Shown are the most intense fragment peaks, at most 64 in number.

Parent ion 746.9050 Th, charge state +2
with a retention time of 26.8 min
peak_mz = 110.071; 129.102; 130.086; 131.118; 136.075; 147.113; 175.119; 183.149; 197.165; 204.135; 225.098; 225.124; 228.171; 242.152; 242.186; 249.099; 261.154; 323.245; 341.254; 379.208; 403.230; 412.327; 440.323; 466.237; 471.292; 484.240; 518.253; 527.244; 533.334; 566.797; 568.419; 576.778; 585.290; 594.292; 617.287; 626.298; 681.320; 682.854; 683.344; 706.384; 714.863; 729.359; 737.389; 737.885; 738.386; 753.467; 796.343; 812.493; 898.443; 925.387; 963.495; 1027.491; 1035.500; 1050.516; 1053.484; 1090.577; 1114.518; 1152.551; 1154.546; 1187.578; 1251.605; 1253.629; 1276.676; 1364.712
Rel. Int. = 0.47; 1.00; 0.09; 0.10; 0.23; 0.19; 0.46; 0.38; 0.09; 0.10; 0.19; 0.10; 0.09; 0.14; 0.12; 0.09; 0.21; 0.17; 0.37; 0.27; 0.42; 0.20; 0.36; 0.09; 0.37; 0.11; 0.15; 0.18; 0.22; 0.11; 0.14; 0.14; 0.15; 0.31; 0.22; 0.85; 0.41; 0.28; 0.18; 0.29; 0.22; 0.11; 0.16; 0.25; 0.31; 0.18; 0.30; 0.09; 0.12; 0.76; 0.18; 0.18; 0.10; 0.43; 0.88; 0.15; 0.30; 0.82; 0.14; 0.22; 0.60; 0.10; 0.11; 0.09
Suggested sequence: KLVVKEDYDVER
Confidence: confident
Also possible: none found
Formula: C66H109N17O22
Mass error: +1.4 ppm
Bond coverage: 10 of 11
Precursor neutral mass: 1491.795 Da
Explained peaks:
| m/z | ion |
|---|---|
| 1053.484 | y8 |
| 1152.551 | y9 |
| 925.387 | y7 |
| 1251.605 | y10 |
| 175.119 | y1 |
| 403.230 | y3 |
| 681.320 | y5 |
| 341.254 | b3 |
| 440.323 | b4 |
| 738.386 | precursor-NH3++ |
| 796.343 | y6 |
| 682.854 | y11++ |
| 136.075 | Y immonium |
| 412.327 | a4 |
| 527.244 | y8++ |
| 323.245 | b3-H2O |
| 1090.577 | b9 |
| 518.253 | y4 |
| 576.778 | y9++ |
| 568.419 | b5 |
| 242.186 | b2 |
| 812.493 | b7 |
| 228.171 | int(VK) |
| 1364.712 | y11 |
Apparently also in the isolation window: IQHSSSM[Oxidation]PTFSVR (2+, m/z 746.87): b2 242.152, b3 379.208, y6 706.384, y9 1027.491, y10 1114.518

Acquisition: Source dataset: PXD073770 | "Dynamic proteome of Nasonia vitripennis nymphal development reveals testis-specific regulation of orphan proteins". Sample from Nasonia vitripennis. Enzyme used for proteolysis: trypsin. The mass spectrometer was Q Exactive HF.